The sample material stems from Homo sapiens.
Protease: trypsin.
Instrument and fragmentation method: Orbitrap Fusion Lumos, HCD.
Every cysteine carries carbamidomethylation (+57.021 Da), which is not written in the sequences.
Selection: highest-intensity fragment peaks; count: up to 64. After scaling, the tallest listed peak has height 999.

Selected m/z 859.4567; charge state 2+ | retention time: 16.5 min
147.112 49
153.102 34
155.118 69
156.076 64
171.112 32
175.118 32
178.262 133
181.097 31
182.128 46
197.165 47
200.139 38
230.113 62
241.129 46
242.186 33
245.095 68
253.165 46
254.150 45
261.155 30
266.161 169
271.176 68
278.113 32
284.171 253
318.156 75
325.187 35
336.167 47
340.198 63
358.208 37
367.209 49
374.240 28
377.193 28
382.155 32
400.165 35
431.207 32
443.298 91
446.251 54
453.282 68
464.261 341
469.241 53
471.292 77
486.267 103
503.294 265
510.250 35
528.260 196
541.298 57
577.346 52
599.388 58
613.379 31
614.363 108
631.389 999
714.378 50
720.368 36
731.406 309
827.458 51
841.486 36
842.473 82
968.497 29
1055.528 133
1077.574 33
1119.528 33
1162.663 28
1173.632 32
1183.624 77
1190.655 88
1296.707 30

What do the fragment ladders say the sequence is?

In neutral form, the 2+ precursor at m/z 859.4567 has a mass of 1716.899 Da.

The y series is read from the C-terminus and starts from water plus a proton (19.018):
y1 147.112: +128.094 = K
y2 284.171: +137.059 = H
y3 431.207: +147.036 = M(+15.99)
y4 528.260: +97.053 = P
y? 1119.528: +591.268 = a stretch that the mass alone does not identify
Delta (MH+ - last y): 598.38 = a stretch that the mass alone does not identify

Series: b; read from: N-terminus; start: a proton (1.007):
b2 200.139: +199.132 = a gap, perhaps A + K
b3 271.176: +71.037 = A
b4 358.208: +87.032 = S
b5 471.292: +113.084 = L/I
b6 599.388: +128.096 = K
b? 1077.574: +478.186 = a stretch that the mass alone does not identify
b? 1190.655: +113.081 = L/I

That gives <199.132>ASLK<478.186>LPM(ox)HK; these steps do not settle the rest. Any L could be I.

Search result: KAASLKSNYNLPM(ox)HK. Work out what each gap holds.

199.132 = KA (calculated 199.132)
478.186 = SNYN (calculated 478.181)
Its calculated mass is 1716.898 Da, and the precursor gives 1716.899.

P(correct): 99%
Annotated peaks: 147.11 is y1; 182.13 is b2-H2O; 200.14 is b2; 230.11 is internal AAS; 253.17 is b3-H2O; 254.15 is b3-NH3; 266.16 is y2-H2O; 271.18 is b3; 284.17 is y2; 325.19 is internal NLP; 340.20 is b4-H2O; 358.21 is b4; 367.21 is y3-CH4SO; 382.16 is internal PM(ox)H; 431.21 is y3; 443.30 is a5; 453.28 is b5-H2O; 464.26 is y4-CH4SO; 471.29 is b5; 510.25 is y4-H2O; 528.26 is y4; 577.35 is y5-CH4SO; 599.39 is b6; 827.46 is p-CH4SO++; 968.50 is y8-CH4SO; 1055.53 is y9-CH4SO; 1077.57 is b10; 1119.53 is y9; 1162.66 is a11; 1173.63 is b11-NH3; 1183.62 is y10-CH4SO; 1190.66 is b11; 1296.71 is y11-CH4SO